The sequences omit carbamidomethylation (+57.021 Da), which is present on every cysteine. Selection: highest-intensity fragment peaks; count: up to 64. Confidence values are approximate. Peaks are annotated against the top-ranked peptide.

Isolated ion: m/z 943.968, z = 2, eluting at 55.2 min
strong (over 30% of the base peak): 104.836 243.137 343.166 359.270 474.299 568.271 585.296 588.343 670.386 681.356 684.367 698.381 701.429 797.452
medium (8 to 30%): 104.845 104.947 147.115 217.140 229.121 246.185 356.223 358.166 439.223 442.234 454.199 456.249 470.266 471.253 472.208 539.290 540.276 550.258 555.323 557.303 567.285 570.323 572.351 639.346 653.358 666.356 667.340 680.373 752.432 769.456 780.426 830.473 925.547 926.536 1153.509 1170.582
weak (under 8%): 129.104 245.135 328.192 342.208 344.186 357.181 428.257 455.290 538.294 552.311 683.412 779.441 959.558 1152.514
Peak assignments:
* 555.323 = y6-NH3
* 147.115 = y1
* 572.351 = y6
* 217.140 = a2
* 1170.582 = y10
* 245.135 = b2
Call: MIETELYQFCPGLASK
Probability: 90%
Also possible: nothing close
Bonds covered: 4 of 15
Neutral mass: 1885.921 Da
Residues the ladder does not order: M1-I2, E3-L6, Y7-C10, P11-S15

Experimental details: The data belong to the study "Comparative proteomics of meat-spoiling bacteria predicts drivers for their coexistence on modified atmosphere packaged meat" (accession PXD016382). Recorded for this sample: material: bacterial cells; medium: meat simulation medium; time: exponential growth phase. Digestion enzyme: trypsin. Data were collected with HCD fragmentation on Q Exactive HF-X.